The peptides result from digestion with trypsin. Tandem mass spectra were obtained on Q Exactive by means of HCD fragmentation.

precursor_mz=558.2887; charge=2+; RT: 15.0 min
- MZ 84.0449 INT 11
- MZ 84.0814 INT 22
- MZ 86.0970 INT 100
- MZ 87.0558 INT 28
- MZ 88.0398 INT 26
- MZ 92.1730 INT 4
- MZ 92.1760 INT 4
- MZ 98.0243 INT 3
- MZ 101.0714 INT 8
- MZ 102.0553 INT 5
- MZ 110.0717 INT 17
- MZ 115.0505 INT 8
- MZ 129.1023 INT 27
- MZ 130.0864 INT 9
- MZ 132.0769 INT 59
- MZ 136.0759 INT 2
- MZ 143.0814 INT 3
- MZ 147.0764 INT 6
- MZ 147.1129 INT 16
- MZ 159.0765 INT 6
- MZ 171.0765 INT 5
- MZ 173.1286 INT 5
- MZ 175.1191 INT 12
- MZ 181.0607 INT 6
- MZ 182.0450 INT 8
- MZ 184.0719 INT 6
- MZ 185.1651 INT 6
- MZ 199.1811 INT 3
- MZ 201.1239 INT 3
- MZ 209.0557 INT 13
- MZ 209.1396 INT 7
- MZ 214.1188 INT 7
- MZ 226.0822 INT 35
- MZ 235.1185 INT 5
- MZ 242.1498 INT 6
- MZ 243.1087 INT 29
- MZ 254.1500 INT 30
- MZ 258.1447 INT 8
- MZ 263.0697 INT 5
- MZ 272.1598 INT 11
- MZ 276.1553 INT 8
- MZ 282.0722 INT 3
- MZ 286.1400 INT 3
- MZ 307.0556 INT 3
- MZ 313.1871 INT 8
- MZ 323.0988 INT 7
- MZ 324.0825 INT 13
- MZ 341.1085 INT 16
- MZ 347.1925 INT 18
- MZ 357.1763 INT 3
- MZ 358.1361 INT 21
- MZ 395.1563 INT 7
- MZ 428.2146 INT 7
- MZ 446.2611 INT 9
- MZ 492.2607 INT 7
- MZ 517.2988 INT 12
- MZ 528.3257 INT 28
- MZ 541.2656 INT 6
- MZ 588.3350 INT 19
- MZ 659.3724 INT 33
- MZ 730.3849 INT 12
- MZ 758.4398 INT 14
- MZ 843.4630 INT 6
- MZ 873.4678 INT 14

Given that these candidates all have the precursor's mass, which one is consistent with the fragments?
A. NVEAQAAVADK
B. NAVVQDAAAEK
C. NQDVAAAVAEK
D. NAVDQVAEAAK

The answer is NQDVAAAVAEK, option C.

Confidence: secure, 99%
Peak annotations:
y1 +K: 147.1129
y2 +E: 276.1553
y3 +A: 347.1925
y4 +V: 446.2611
y5 +A: 517.2988
y6 +A: 588.3350
y7 +A: 659.3724
y8 +V: 758.4398
y9 +D: 873.4678
b2 +NQ: 243.1087
b3 +D: 358.1361
y1-H2O: 129.1023
y1-NH3: 130.0864
y2-H2O: 258.1447
y10-H2O²⁺: 492.2607
b2-NH3: 226.0822
b3-NH3: 341.1085
a1: 87.0558
int AAA: 214.1188
int VAA: 242.1498
int DVA: 286.1400
int VAAA: 313.1871
int DVAA: 357.1763
Imm-E-H2O: 84.0449
Imm-K-NH3: 84.0814
Imm-D: 88.0398
Imm-Q: 101.0714
Imm-E: 102.0553